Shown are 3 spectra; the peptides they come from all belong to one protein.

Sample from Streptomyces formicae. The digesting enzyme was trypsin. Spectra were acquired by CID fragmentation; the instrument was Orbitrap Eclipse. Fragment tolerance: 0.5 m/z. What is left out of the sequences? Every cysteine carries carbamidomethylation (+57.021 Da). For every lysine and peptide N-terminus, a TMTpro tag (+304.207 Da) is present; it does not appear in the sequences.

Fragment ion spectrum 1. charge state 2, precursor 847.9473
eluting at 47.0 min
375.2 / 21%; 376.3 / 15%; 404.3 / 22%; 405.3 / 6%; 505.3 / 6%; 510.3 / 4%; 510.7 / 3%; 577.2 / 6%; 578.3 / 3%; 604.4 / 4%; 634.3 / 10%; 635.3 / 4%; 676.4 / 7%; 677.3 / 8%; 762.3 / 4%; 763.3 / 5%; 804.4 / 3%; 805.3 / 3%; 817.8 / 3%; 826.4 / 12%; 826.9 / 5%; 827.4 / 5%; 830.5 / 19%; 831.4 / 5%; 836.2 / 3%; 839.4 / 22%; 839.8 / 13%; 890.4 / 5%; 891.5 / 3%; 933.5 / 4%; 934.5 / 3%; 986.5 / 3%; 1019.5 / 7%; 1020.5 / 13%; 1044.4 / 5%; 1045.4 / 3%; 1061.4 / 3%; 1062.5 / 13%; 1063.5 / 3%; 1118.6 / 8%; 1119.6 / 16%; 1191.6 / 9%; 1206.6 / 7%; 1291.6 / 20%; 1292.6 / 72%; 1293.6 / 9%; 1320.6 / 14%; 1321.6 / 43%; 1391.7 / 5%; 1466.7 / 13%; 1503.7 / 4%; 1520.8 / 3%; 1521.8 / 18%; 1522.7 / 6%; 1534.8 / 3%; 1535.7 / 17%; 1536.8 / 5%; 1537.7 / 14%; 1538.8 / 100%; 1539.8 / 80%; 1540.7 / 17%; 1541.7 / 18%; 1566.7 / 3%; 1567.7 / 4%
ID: VTEQQEVSDTVR (99%)
Peak identities:
1292.6,a9
404.3,b1
375.2,y3
1291.6,y11
1320.6,b9
634.3,b3
1118.6,b7
676.4,y6
1019.5,b6
577.2,y5
505.3,b2
405.3,b1 iso1
1044.4,y9-NH3
890.4,b5
1503.7,b11-NH3
635.3,b3 iso1
762.3,b4
933.5,y8
1061.4,y9
1520.8,b11
891.5,b5 iso1
1045.4,y9-NH3 iso1

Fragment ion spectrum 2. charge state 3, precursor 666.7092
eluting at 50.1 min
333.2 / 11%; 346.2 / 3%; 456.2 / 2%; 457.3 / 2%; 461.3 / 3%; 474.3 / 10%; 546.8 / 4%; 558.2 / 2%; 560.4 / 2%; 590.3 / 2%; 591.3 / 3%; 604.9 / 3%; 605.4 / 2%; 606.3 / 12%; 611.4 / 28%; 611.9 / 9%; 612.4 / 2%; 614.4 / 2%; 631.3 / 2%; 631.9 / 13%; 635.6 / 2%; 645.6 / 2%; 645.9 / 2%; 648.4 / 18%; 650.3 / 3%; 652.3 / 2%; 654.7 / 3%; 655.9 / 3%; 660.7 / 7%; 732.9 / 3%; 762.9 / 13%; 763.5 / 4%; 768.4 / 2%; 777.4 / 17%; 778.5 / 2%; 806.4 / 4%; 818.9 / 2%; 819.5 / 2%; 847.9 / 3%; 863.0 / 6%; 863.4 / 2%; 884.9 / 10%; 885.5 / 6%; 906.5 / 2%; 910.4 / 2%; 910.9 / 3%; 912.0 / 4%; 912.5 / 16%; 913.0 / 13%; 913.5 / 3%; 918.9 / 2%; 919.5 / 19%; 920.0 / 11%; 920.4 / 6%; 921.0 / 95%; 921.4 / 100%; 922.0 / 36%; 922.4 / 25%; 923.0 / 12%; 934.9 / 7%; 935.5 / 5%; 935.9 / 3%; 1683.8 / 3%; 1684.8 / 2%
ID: GTAGADEKGESLVR (99%)
Peak identities:
611.4,y8++
777.4,b6
912.5,b13++
762.9,b10++
474.3,y4
863.0,b12++
546.8,y7++
806.4,b11++
732.9,y11++
591.3,b4
457.3,y4-NH3
818.9,y13++
778.5,b6 iso1
906.5,b7

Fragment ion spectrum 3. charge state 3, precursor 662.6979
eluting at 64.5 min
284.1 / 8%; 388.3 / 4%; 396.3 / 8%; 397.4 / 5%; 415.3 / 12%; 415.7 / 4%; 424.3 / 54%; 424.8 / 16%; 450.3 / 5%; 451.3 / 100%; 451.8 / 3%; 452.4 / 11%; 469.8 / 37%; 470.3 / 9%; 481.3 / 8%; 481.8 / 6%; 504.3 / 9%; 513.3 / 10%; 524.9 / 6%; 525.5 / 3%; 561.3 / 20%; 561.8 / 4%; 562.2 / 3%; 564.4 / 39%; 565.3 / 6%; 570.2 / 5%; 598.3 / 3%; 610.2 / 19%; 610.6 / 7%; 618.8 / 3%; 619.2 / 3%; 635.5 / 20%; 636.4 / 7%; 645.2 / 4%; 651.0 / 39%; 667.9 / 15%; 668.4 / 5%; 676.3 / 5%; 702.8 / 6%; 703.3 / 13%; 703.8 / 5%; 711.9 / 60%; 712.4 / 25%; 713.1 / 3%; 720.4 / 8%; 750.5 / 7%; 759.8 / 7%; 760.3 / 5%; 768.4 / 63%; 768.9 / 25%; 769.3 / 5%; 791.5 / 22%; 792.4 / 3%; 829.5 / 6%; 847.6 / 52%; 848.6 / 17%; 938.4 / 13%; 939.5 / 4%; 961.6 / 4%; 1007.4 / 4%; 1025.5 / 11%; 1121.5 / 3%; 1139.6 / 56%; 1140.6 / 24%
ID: TQGEAFSNPDALK (99%)
Peak identities:
451.3,y1
768.4,b12++
711.9,b11++
1139.6,b8
424.3,y5++
847.6,y5
564.4,y2
469.8,b6++
1140.6,b8 iso1
791.5,b5
561.3,b8-H2O++
635.5,y3
848.6,y5 iso1
938.4,b6
1025.5,b7
513.3,b7++
504.3,b7-H2O++
396.3,b5++
481.3,y6++
720.4,b4
636.4,y3 iso1
750.5,y4
524.9,y7++
829.5,y5-H2O
565.3,y2 iso1
702.8,b11-H2O++
939.5,b6 iso1
961.6,y6
792.4,b5 iso1
598.3,y8++

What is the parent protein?
PRC-barrel domain-containing protein (KY5_6535, A0A291QJC0).

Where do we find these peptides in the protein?
TQGEAFSNPDALK (2-14), GTAGADEKGESLVR (168-181), VTEQQEVSDTVR (270-281).

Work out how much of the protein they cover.
Of the 313 residues in the protein, the peptides cover 39, or 12%.